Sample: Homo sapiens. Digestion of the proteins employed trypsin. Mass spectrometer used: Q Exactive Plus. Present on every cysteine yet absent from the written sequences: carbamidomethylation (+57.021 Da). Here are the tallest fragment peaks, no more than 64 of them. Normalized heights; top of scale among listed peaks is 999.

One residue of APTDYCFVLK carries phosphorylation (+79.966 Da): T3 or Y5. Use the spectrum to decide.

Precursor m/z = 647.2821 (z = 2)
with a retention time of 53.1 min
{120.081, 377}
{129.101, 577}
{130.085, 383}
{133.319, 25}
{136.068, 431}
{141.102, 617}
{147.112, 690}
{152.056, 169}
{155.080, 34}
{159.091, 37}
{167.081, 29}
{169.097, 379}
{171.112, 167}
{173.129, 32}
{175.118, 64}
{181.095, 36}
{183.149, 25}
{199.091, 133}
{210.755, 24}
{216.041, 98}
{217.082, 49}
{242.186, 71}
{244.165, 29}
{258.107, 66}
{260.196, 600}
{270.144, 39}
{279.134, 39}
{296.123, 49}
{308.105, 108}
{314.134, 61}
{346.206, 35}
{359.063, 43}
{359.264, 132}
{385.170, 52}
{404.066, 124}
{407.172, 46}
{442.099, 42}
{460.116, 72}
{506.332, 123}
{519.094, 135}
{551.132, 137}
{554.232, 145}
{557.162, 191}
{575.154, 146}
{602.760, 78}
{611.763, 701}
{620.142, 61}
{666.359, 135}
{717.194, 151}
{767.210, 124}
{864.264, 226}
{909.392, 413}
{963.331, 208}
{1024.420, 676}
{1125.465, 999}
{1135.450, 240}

The location is Y5: APTDY[+79.9663]CFVLK. Y5 accounts for b_4 at 385.170, y_6 at 909.392 and y_7 at 1024.420, which T3 cannot do.

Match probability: 99%
Ion assignments: Imm-F at 120.081, y_1-H2O at 129.101, y_1-NH3 at 130.085, a_2 at 141.102, y_1 at 147.112, b_2 at 169.097, Imm-Y(ph) at 216.041, int(TD) at 217.082, y_2-H2O at 242.186, y_2 at 260.196, b_3 at 270.144, int(PTD-H2O) at 296.123, int(CF) at 308.105, int(PTD) at 314.134, int(DY[+79.9663]) at 359.063, y_3 at 359.264, b_4 at 385.170, int(Y[+79.9663]C) at 404.066, int(CFV) at 407.172, y_4 at 506.332, int(DY[+79.9663]C) at 519.094, int(Y[+79.9663]CF) at 551.132, y_8-H2O++ at 554.232, int(PTDY[+79.9663]) at 557.162, y_9-H2O++ at 602.760, y_9++ at 611.763, int(TDY[+79.9663]C) at 620.142, y_5 at 666.359, int(PTDY[+79.9663]C) at 717.194, int(PTDY[+79.9663]CF) at 864.264, y_6 at 909.392, y_7 at 1024.420, y_8 at 1125.465